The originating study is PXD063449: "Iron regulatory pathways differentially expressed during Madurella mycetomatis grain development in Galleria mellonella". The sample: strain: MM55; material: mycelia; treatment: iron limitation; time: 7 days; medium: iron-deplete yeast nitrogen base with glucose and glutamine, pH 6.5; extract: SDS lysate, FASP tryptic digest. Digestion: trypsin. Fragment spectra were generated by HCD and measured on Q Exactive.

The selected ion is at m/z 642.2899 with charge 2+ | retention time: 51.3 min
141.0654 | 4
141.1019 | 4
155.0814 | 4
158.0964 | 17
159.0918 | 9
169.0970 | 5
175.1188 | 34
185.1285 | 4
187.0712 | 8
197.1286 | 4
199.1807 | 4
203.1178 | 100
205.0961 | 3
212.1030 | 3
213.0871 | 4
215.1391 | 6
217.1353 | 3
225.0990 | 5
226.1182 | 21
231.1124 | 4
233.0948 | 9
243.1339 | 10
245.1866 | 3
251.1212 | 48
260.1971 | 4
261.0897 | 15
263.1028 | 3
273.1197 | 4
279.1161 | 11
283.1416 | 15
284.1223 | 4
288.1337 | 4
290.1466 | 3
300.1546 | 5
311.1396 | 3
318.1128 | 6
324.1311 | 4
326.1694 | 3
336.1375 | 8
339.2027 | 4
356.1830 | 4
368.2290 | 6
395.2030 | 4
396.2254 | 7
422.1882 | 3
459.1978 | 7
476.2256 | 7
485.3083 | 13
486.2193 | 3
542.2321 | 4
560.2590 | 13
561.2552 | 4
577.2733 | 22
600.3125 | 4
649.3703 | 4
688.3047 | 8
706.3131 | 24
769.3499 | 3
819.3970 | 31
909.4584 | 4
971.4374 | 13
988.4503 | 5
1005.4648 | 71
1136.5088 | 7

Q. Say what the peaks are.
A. 175.1188 -> y_1; 290.1466 -> y_2; 476.2256 -> y_3; 577.2733 -> y_4; 706.3131 -> y_5; 819.3970 -> y_6; 1005.4648 -> y_8; 1136.5088 -> y_9; 279.1161 -> b_2; 336.1375 -> b_3; 273.1197 -> y_2-NH3; 459.1978 -> y_3-NH3; 688.3047 -> y_5-H2O; 560.2590 -> b_5-H2O; 251.1212 -> a_2; 187.0712 -> int. GE; 215.1391 -> int. EI-CO; 243.1339 -> int. EI; 288.1337 -> int. TW; 300.1546 -> int. GEI; 318.1128 -> int. MGE; 159.0918 -> Imm-W

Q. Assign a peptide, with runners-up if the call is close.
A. FMGEIETWDR
Estimated probability: 99%